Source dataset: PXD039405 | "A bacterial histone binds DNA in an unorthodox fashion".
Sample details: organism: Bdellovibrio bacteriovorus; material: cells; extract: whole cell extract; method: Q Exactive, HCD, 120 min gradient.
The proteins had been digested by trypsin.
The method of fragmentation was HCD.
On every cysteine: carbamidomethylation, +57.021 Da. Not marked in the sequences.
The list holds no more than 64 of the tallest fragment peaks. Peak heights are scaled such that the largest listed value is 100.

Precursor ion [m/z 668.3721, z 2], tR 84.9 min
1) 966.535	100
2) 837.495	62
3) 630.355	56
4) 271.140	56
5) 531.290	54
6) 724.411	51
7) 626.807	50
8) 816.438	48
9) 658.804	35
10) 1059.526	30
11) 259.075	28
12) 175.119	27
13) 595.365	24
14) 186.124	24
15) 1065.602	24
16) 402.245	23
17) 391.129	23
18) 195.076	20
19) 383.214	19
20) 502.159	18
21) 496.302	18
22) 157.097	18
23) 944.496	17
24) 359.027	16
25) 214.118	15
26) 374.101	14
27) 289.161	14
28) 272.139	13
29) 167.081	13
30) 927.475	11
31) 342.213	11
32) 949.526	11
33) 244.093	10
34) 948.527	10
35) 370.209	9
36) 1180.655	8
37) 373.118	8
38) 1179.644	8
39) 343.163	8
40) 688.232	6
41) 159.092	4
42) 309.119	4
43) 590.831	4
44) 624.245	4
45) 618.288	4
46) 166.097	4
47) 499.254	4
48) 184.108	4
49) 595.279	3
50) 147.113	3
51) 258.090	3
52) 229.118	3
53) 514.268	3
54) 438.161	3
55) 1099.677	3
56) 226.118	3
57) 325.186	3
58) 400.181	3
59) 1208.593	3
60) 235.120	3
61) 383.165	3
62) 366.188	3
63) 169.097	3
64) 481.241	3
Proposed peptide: GVNVEIEVIAHR - 70%; else GVNVEIEVLAHR - 25%
Observed mass: 1334.730 Da
Peaks accounted for for the first candidate: b(2) = 157.097, y(1) = 175.119, int VN-CO = 186.124, int VN = 214.118, int VE = 229.118, b(3) = 271.140, a(4) = 342.213, int NVE = 343.163, y(3)-NH3 = 366.188, b(4) = 370.209, y(3) = 383.214, b(5)-H2O = 481.241, y(4) = 496.302, b(5) = 499.254, y(5) = 595.365, y(6) = 724.411, y(7) = 837.495, y(8)-H2O = 948.527, y(8)-H2O+i = 949.526, y(8) = 966.535, y(9) = 1065.602, y(10) = 1179.644, y(10)+i = 1180.655
Another precursor seems to contribute: QM(ox)DQWVELNR (2+, m/z 667.81): y(2) = 289.161, b(3) = 391.129, y(3) = 402.245, y(4) = 531.290, y(5) = 630.355, y(6) = 816.438, y(7) = 944.496, y(8) = 1059.526